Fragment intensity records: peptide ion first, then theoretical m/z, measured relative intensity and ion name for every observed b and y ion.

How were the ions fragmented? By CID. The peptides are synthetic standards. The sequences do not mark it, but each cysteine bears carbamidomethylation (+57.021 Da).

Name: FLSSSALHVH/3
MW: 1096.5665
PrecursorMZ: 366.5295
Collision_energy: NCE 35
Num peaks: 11
156.08 2 y1
261.16 15 b2
288.67 1 y5²⁺
332.18 4 y6²⁺
348.19 3 b3
375.70 2 y7²⁺
392.20 2 y3
419.21 100 y8²⁺
475.76 9 y9²⁺
505.29 1 y4
663.36 2 y6

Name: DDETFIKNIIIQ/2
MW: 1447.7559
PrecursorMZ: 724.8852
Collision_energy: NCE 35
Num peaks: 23
231.06 1 b2
260.16 30 y2
360.10 2 b3
364.74 2 y6²⁺
373.24 9 y3
461.15 5 b4
486.33 1 y4
538.77 7 b9²⁺
545.34 2 y9²⁺
595.31 34 b10²⁺
600.37 5 y5
608.22 10 b5
609.86 3 y10²⁺
651.85 22 b11²⁺
667.37 2 y11²⁺
841.55 23 y7
849.40 3 b7
963.44 3 b8
988.62 10 y8
1076.53 33 b9
1089.67 3 y9
1189.61 100 b10
1302.69 80 b11

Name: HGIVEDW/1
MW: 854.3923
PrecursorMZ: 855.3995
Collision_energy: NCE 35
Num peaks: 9
308.17 15 b3
320.12 4 y2
407.24 27 b4
449.17 4 y3
536.28 33 b5
548.24 3 y4
651.31 100 b6
661.32 3 y5
718.34 5 y6

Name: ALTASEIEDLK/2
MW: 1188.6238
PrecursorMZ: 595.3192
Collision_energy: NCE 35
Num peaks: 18
185.13 9 b2
260.20 14 y2
286.18 14 b3
357.21 9 b4
375.22 18 y3
444.25 9 b5
503.26 50 y9²⁺
504.27 27 y4
573.29 9 b6
617.35 27 y5
686.37 14 b7
746.39 27 y6
815.41 14 b8
833.43 77 y7
904.46 41 y8
930.44 14 b9
1005.51 100 y9
1043.53 14 b10

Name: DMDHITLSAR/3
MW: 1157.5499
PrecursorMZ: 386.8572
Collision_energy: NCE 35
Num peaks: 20
167.10 1 y3²⁺
175.12 2 y1
223.64 4 y4²⁺
246.16 4 y2
247.07 9 b2
274.16 2 y5²⁺
306.63 1 b5²⁺
330.71 1 y6²⁺
333.19 21 y3
357.15 12 b6²⁺
399.24 4 y7²⁺
413.69 4 b7²⁺
446.27 14 y4
457.21 100 b8²⁺
499.16 2 b4
522.27 5 y9²⁺
547.32 3 y5
612.24 2 b5
660.40 1 y6
713.29 4 b6

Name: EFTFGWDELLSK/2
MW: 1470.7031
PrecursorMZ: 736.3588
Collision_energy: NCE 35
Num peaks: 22
234.14 8 y2
277.12 4 b2
347.23 9 y3
378.17 4 b3
460.31 8 y4
525.23 2 b4
547.78 11 y9²⁺
582.26 3 b5
589.36 21 y5
598.30 25 y10²⁺
671.84 3 y11²⁺
704.38 59 y6
768.34 4 b6
883.36 2 b7
890.46 33 y7
947.48 100 y8
1012.40 2 b8
1094.55 29 y9
1125.49 3 b9
1195.60 25 y10
1238.57 7 b10
1325.60 2 b11

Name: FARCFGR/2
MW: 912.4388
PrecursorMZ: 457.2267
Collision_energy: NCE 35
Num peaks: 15
175.12 35 y1
219.11 20 b2
232.14 15 y2
341.66 6 b5²⁺
348.17 22 y5²⁺
370.17 3 b6²⁺
375.21 37 b3
379.21 35 y3
383.69 18 y6²⁺
535.24 13 b4
539.24 100 y4
682.31 28 b5
695.34 3 y5
739.33 82 b6
766.38 2 y6

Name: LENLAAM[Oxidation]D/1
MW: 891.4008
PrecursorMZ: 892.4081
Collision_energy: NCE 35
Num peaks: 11
281.08 9 y2
352.12 26 y3
357.18 7 b3
423.15 28 y4
470.26 27 b4
536.24 30 y5
541.30 68 b5
612.34 77 b6
650.28 36 y6
759.37 100 b7
779.32 3 y7

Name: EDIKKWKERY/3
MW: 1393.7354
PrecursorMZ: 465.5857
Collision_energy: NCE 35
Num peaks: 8
182.08 11 y1
391.20 56 y5²⁺
455.25 78 y6²⁺
467.22 11 y3
519.30 56 y7²⁺
575.84 44 y8²⁺
595.32 11 y4
607.34 100 b9²⁺

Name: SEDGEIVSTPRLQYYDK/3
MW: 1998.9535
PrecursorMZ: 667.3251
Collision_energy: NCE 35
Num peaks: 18
217.08 6 b2
332.11 3 b3
518.17 4 b5
541.79 3 y8²⁺
586.28 4 b11²⁺
588.27 1 y4
592.31 8 y9²⁺
631.26 4 b6
635.82 23 y10²⁺
685.36 19 y11²⁺
716.33 1 y5
730.33 2 b7
741.90 30 y12²⁺
806.42 7 y13²⁺
817.36 1 b8
834.93 19 y14²⁺
892.45 100 y15²⁺
927.43 1 b16²⁺

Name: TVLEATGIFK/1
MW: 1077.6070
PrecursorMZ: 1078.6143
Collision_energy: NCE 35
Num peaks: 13
314.21 6 b3
407.27 7 y3
443.25 5 b4
464.29 30 y4
514.29 6 b5
565.33 50 y5
615.33 4 b6
636.37 100 y6
672.36 32 b7
765.41 22 y7
785.44 32 b8
878.50 33 y8
932.51 10 b9

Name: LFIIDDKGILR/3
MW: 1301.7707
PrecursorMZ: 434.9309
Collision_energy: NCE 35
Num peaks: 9
261.16 18 b2
351.22 22 y6²⁺
374.24 3 b3
408.73 4 y7²⁺
458.31 1 y4
465.27 15 y8²⁺
521.82 100 y9²⁺
595.35 24 y10²⁺
602.35 4 b5

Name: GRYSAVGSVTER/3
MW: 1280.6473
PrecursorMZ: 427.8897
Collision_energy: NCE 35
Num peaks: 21
175.12 2 y1
252.64 9 y4²⁺
268.13 4 b5²⁺
296.16 9 y5²⁺
304.16 41 y2
317.67 43 b6²⁺
324.67 41 y6²⁺
346.18 13 b7²⁺
374.20 11 y7²⁺
389.70 19 b8²⁺
405.21 100 y3
439.23 35 b9²⁺
489.75 13 b10²⁺
504.28 19 y4
535.26 19 b5
554.28 4 b11²⁺
591.31 24 y5
634.33 39 b6
648.33 26 y6
691.35 6 b7
778.38 6 b8